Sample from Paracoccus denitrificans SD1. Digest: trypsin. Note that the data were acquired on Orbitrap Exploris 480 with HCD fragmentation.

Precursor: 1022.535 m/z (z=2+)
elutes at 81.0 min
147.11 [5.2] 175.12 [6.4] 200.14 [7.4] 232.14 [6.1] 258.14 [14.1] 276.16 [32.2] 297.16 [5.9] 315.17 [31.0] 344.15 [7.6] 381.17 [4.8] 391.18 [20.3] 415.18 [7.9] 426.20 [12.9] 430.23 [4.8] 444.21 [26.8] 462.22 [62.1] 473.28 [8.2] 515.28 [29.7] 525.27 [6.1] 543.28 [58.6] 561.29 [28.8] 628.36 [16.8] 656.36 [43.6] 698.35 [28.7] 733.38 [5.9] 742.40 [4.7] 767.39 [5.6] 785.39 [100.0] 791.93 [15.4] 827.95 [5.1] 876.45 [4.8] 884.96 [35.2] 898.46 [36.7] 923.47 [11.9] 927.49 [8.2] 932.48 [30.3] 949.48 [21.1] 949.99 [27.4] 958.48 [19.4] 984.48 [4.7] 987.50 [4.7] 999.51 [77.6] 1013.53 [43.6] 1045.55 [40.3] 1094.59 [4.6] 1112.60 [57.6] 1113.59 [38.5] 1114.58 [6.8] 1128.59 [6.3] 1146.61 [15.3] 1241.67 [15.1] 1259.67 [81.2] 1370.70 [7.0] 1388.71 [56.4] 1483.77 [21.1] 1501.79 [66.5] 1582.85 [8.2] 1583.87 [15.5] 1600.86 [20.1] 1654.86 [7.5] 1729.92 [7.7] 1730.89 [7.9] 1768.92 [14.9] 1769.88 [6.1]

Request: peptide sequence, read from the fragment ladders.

Charge 2+ and m/z 1022.535 put the neutral mass of the precursor at 2043.055 Da.

The y-ion series, read from the C-terminus, with a start of 19.018 (water plus a proton):
y1 147.11: +128.09 = K
y2 276.16: +129.05 = E
y3 391.18: +115.02 = D
y4 462.22: +71.04 = A
y5 561.29: +99.07 = V
y6 698.35: +137.06 = H
y7 785.39: +87.04 = S
y8 898.46: +113.07 = L/I
y9 999.51: +101.05 = T
y10 1112.60: +113.09 = L/I
y12 1388.71: +276.11 = a gap that could be E + F
y13 1501.79: +113.08 = L/I
y14 1600.86: +99.07 = V
y15 1729.92: +129.06 = E
Mass difference, last y ion to MH+: 314.14 = a gap that could be Q + W

Starting from a proton (1.007), the b series reads from the N-terminus:
b2 200.14: +199.13 = a gap that could be A + K
b3 315.17: +115.03 = D
b4 444.21: +129.04 = E
b5 543.28: +99.07 = V
b6 656.36: +113.08 = L/I
b8 932.48: +276.12 = a gap that could be E + F
b9 1045.55: +113.07 = L/I
b10 1146.61: +101.06 = T
b 1483.77: +337.16 = residues left unassigned
b 1582.85: +99.08 = V
b 1768.92: +186.07 = a gap that could be W, or A + D, or E + G
Difference between MH+ less water and the last b ion: 257.13 = a gap that could be A + W, or E + K, or R + T

These steps get as far as <199.13>DEVL<276.12>LTLSHVADEK, leaving the gaps open. Any L could be I.

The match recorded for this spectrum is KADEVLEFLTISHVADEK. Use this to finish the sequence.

199.13: KA, 199.132 by calculation
276.12: EF, 276.111 by calculation
Its calculated mass is 2043.052 Da, and the precursor gives 2043.055.

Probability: 99%
Peak annotations:
- y1, 147.11
- b2, 200.14
- y2-H2O, 258.14
- y2, 276.16
- b3-H2O, 297.16
- b3, 315.17
- int(DEV), 344.15
- y3, 391.18
- int(ADEV), 415.18
- b4-H2O, 426.20
- b4, 444.21
- y4, 462.22
- a5, 515.28
- b5-H2O, 525.27
- b5, 543.28
- y5, 561.29
- a6, 628.36
- b6, 656.36
- y6, 698.35
- b13-H2O++, 733.38
- b13++, 742.40
- b7-H2O, 767.39
- y7, 785.39
- b14++, 791.93
- b16-NH3++, 876.45
- b16++, 884.96
- y8, 898.46
- b8, 932.48
- b17++, 949.48
- b17++ isotope, 949.99
- y17++, 958.48
- y9, 999.51
- parent-H2O++, 1013.53
- b9, 1045.55
- y10-H2O, 1094.59
- y10, 1112.60
- b10-H2O, 1128.59
- b10, 1146.61
- b11-H2O, 1241.67
- y12-H2O, 1370.70
- y12, 1388.71
- b13, 1483.77
- y13, 1501.79
- b14, 1582.85
- y14, 1600.86
- y15, 1729.92
- b16, 1768.92